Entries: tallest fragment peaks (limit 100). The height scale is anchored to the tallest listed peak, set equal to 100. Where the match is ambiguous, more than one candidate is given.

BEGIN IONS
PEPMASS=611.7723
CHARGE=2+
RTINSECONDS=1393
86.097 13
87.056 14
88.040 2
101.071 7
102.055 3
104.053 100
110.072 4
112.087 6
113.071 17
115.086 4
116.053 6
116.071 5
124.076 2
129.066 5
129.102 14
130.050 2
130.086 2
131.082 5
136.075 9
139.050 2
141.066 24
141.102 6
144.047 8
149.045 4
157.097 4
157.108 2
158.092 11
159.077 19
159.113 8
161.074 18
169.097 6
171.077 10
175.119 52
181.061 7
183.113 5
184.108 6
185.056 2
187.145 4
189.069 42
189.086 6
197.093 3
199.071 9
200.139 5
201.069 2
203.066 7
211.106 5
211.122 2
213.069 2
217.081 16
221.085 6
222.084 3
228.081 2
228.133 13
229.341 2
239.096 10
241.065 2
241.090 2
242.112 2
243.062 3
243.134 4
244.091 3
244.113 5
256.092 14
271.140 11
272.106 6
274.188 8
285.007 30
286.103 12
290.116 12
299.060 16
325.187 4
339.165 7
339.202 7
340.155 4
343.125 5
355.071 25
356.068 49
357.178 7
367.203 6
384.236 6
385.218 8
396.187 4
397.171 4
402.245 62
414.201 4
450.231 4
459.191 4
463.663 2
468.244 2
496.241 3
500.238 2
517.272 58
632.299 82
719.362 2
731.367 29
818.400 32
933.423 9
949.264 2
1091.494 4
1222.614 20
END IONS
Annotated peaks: [(175.119, "y1"), (274.188, "y2"), (402.245, "y3"), (517.272, "y4"), (632.299, "y5"), (731.367, "y6"), (818.400, "y7"), (933.423, "y8"), (1091.494, "y10"), (189.069, "b2"), (290.116, "b3"), (157.108, "y1-H2O"), (158.092, "y1-NH3"), (384.236, "y3-H2O"), (385.218, "y3-NH3"), (357.178, "y6-H2O 2+"), (272.106, "b3-H2O"), (161.074, "a2"), (131.082, "internal GT-CO"), (141.066, "internal GT-H2O"), (159.077, "internal GT"), (185.056, "internal DS-H2O"), (189.086, "internal TD-CO"), (199.071, "internal TD-H2O"), (200.139, "internal QV-CO"), (203.066, "internal DS"), (217.081, "internal TD"), (228.133, "internal QV"), (244.091, "internal DQ"), (88.040, "D immonium"), (101.071, "Q immonium"), (104.053, "M immonium"), (112.087, "R-NH3 immonium")]
Best match: MGTDSVDDQVR
P(correct): 99%
Formula: C47H79N15O21S; Error: +0.4 ppm; Explained intensity: 59%; Bond coverage: 10 of 10; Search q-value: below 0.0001; Protein: Orotidine 5'-phosphate decarboxylase (pyrF, A0A0B6AVC0); Taxon: Priestia megaterium; Order taken from the database: none

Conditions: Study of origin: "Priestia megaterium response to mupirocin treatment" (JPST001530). The sample analysed here came from Priestia megaterium NBRC 15308 = ATCC 14581. Recorded for this sample: strain: NBRC 15308 (ATCC 14581). Enzyme used for proteolysis: trypsin. Which instrument? Q Exactive.